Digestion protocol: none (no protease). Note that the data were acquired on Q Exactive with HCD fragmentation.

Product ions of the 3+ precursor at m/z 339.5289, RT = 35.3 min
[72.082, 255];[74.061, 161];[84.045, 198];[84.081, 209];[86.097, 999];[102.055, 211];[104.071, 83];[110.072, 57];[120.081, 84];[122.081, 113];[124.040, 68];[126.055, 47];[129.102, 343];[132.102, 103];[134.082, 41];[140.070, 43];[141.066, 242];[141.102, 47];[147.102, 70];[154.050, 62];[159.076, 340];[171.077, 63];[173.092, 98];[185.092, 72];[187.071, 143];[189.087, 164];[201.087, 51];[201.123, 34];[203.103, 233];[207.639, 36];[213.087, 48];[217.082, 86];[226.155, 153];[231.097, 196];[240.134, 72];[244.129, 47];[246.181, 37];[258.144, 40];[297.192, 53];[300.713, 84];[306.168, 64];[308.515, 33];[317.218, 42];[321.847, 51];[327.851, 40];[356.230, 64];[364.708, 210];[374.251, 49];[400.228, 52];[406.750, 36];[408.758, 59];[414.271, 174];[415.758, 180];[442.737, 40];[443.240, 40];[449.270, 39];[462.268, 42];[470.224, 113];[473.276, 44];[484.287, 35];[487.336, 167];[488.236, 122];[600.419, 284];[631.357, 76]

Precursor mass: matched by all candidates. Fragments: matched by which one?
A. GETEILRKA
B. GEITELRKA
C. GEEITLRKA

(A)
b and y ions with a match: 6 for A, 4 for B and 4 for C.

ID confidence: 98%
Ions assigned: {"74.06": "Imm-T", "84.05": "Imm-E-H2O", "84.08": "Imm-K-NH3", "86.10": "Imm-L/I", "102.06": "Imm-E", "159.08": "a_2", "187.07": "b_2", "201.12": "y_2-NH3", "300.71": "y_5^2", "356.23": "y_6-H2O^2", "374.25": "y_3", "406.75": "y_7-H2O^2", "415.76": "y_7^2", "487.34": "y_4", "600.42": "y_5"}